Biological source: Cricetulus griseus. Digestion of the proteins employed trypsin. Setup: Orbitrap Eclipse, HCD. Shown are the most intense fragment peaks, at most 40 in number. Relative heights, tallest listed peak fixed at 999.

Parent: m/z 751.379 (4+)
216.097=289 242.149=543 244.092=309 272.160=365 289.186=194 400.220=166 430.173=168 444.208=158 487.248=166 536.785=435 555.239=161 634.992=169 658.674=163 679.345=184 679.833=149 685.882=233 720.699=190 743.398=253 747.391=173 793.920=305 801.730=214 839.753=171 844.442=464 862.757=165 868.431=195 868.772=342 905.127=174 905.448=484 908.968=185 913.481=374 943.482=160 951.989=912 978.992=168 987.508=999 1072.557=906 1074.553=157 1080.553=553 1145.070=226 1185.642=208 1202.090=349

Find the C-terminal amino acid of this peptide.
Arginine (R).

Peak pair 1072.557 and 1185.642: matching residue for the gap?
The spacing comes out at 113.085. That corresponds to leucine or isoleucine (L/I), residue mass 113.084.

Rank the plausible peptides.
SALQSINEWASQTTDGKLPEVTKDVER [almost certain]

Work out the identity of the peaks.
- 987.51: y18 2+
- 951.99: y17 2+
- 1072.56: y9
- 1080.55: y19 2+
- 242.15: internal-LQ
- 844.44: y15 2+
- 536.79: y9 2+
- 272.16: b3
- 1202.09: y21 2+
- 868.77: y23 3+ iso1
- 244.09: internal-NE
- 793.92: y14 2+
- 216.10: internal-QS
- 743.40: y13 2+
- 685.88: y12 2+
- 1145.07: y20 2+
- 801.73: y21 3+
- 1185.64: y10
- 868.43: y23 3+
- 720.70: y19 3+
- 747.39: y6
- 634.99: y17 3+
- 978.99: y18-NH3 2+
- 430.17: internal-NEW
- 400.22: b4
- 487.25: b5
- 658.67: y18 3+
- 444.21: internal-SINE

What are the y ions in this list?
y6, y9, y10, y12, y13, y14, y15, y17, y18, y19, y20, y21 and y23.

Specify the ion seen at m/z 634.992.
For m/z 634.992, the assignment is y17 3+: the last 17 residues (SQTTDGKLPEVTKDVER), charge 3+.

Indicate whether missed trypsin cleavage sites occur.
No cut occurred after K17 and K23, so the count is 2.